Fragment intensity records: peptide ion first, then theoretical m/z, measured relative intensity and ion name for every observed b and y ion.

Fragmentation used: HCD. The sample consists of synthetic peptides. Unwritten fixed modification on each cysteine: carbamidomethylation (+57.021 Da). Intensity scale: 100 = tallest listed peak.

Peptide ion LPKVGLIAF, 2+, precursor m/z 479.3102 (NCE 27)
166.086,100 y1
211.144,7 b2
237.123,81 y2
304.710,3 b6++
339.239,5 b3
350.207,3 y3
361.252,7 b7++
396.771,9 b8++
422.768,70 y8++
438.307,5 b4
495.329,8 b5
608.413,58 b6
619.381,3 y6
721.497,90 b7
747.476,21 y7
792.534,59 b8
844.529,52 y8

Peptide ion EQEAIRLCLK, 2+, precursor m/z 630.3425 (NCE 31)
147.113,53 y1
258.108,40 b2
260.197,33 y2
387.151,13 b3
420.228,20 y3
437.271,13 y7++
501.792,20 y8++
533.312,20 y4
565.821,40 y9++
689.413,47 y5
727.373,13 b6
802.497,33 y6
840.457,13 b7
873.534,60 y7
1000.488,27 b8
1002.576,100 y8
1113.572,33 b9

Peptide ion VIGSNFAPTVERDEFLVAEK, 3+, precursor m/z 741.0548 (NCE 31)
147.113,19 y1
213.160,40 b2
270.181,10 b3
276.155,18 y2
347.193,42 y3
357.213,2 b4
446.261,17 y4
559.345,5 y5
618.325,2 b6
706.413,4 y6
718.375,2 y12++
766.901,58 y13++
802.420,42 y14++
831.910,1 b15++
835.456,4 y7
875.954,21 y15++
932.976,13 y16++
976.492,11 y17++
1005.002,100 y18++
1061.544,7 y19++
1106.584,2 y9
1235.627,2 y10
1386.701,5 b13
1435.743,1 y12
1532.796,15 y13
1603.833,2 y14
1662.812,7 b15

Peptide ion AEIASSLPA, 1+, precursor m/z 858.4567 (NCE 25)
187.108,35 y2
201.087,7 b2
300.192,13 y3
314.171,39 b3
385.208,43 b4
472.240,26 b5
474.256,4 y5
545.293,6 y6
559.272,100 b6
672.356,93 b7

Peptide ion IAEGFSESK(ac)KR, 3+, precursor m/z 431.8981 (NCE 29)
175.119,12 y1
185.128,29 b2
280.679,4 y4++
303.214,7 y2
345.201,5 y5++
388.717,28 y6++
462.251,24 y7++
473.319,8 y3
490.762,77 y8++
555.283,55 y9++
560.352,36 y4
590.801,100 y10++
689.394,28 y5
776.426,70 y6
923.495,10 y7
980.516,31 y8

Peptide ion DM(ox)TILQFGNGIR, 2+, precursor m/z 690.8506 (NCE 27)
175.119,10 y1
263.070,32 b2
288.203,12 y2
345.224,4 y3
364.117,25 b3
477.201,14 b4
516.289,25 y5
590.285,5 b5
663.357,29 y6
718.344,3 b6
791.416,54 y7
904.500,100 y8
1017.584,21 y9
1118.632,30 y10